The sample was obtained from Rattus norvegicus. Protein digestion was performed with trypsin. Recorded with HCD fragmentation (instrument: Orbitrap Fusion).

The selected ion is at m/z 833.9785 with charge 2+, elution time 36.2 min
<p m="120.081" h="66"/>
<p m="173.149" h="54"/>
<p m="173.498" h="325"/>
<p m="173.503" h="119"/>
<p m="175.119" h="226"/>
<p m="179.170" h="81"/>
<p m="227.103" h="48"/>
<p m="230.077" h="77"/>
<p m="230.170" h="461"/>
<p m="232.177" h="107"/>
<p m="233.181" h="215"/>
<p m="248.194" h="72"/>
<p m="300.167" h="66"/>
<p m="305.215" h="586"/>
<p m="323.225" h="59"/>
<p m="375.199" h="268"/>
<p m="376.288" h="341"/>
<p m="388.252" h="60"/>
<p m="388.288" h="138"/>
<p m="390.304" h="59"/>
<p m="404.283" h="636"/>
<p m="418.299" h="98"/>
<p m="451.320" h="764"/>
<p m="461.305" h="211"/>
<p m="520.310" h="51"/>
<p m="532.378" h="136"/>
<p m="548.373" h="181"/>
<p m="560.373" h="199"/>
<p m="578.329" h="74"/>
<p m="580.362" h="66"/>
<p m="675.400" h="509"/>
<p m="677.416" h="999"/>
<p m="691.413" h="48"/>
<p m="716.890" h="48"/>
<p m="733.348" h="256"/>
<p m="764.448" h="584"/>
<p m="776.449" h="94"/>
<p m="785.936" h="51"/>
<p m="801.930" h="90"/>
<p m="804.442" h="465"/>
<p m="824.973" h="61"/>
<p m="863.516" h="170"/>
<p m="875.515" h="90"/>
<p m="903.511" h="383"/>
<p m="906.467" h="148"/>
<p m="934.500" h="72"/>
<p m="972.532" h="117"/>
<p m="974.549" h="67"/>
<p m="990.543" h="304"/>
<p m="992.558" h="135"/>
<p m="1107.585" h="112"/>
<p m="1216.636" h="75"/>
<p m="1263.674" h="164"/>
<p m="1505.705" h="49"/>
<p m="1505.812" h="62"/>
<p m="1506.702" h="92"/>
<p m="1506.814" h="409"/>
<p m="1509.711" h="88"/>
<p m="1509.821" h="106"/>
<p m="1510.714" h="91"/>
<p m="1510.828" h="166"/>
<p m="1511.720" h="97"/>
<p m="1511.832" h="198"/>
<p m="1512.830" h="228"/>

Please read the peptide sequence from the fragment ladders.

Given a precursor m/z of 833.9785 and a charge of 2+, the neutral mass equals 1665.942 Da.

Reading from the C-terminal end, the y series starts at water plus a proton (19.018):
y1 451.320: +432.302 = K(+304.21)
y2 580.362: +129.042 = E
y3 677.416: +97.054 = P
y4 764.448: +87.032 = S
y5 863.516: +99.068 = V
y6 992.558: +129.042 = E
y7 1107.585: +115.027 = D
y ion 1263.674: +156.089 = possibly R, or G + V
Spacing between the final y ion and MH+: 403.28 = V with the terminal +304.21

b ions in order from the N-terminus, measured from a proton (1.007):
b1 404.283: +403.276 = V with the terminal +304.21
b2 461.305: +57.022 = G
b3 560.373: +99.068 = V
b4 675.400: +115.027 = D
b5 804.442: +129.042 = E
b6 903.511: +99.069 = V
b7 990.543: +87.032 = S
b9 1216.636: +226.093 = possibly E + P
Difference between MH+ less water and the last b ion: 432.30 = K(+304.21)

The matched peptide is (tmtpro)-VGVDEVSPEK(tmtpro), calculated mass 1665.943 Da.

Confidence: near certain
Identified fragments: internal PE (227.103) | whole tag (305.215) | a1 (376.288) | b1 (404.283) | y1 (451.320) | b2 (461.305) | a3 (532.378) | b3 (560.373) | y2 (580.362) | b4 (675.400) | y3 (677.416) | y4 (764.448) | a5 (776.449) | b5 (804.442) | precursor-18^2 (824.973) | y5 (863.516) | a6 (875.515) | b6 (903.511) | b7-18 (972.532) | y6-18 (974.549) | b7 (990.543) | y6 (992.558) | y7 (1107.585) | b9 (1216.636) | y9 (1263.674)